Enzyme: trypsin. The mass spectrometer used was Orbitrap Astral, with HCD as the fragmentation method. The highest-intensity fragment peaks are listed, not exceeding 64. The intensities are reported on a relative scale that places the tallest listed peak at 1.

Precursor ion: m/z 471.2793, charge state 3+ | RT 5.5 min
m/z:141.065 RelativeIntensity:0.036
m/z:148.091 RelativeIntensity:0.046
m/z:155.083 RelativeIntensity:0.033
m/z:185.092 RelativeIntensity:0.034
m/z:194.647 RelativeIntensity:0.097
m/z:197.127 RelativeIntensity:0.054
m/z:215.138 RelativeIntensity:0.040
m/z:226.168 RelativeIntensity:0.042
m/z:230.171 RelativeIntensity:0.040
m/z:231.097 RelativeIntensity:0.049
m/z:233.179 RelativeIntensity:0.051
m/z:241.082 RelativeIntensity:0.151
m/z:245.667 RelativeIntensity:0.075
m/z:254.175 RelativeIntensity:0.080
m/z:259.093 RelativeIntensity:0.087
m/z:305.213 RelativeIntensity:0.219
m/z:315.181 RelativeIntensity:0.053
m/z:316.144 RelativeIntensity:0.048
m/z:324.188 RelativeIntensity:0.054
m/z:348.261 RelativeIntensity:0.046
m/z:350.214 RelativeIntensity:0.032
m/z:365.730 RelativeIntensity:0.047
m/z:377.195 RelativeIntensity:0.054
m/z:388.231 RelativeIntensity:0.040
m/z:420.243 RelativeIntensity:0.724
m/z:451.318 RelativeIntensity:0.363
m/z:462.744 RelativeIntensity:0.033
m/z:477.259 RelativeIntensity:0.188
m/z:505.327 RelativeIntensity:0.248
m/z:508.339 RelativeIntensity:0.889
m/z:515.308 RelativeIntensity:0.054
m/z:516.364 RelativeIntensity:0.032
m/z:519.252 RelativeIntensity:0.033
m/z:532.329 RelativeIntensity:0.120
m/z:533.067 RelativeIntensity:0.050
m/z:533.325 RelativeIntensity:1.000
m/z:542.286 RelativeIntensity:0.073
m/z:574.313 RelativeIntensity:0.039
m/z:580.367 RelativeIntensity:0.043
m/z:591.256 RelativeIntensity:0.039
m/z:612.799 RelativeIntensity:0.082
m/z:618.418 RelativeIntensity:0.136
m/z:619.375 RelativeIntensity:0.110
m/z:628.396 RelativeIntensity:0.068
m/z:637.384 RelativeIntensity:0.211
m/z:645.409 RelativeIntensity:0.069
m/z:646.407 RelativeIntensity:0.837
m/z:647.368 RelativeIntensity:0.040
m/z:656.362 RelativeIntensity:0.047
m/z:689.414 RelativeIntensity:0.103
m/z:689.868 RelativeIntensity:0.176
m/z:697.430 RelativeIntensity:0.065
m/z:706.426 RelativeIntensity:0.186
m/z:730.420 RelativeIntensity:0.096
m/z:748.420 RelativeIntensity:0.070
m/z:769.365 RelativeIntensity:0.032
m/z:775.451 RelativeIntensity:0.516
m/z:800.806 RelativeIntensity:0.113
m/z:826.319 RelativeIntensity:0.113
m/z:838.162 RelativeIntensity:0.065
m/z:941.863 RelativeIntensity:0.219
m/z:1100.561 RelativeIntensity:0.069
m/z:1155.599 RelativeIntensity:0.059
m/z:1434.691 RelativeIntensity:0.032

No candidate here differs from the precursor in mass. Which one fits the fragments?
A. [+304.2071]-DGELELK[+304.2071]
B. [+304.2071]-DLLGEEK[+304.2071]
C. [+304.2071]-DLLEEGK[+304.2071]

Option C.

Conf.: very likely, 95%
Identified fragments: 451.32: y1 +K[+304.2071]; 226.17: y1^2; 508.34: y2 +G; 637.38: y3 +E; 420.24: b1 +[+304.2071]-D; 533.33: b2 +L; 646.41: b3 +L; 775.45: b4 +E; 619.38: y3-18; 748.42: y4-18; 515.31: b2-18; 628.40: b3-18; 505.33: a2; 618.42: a3; 231.10: EE-28 internal; 241.08: EE-18 internal; 259.09: EE internal; 305.21: cleaved tag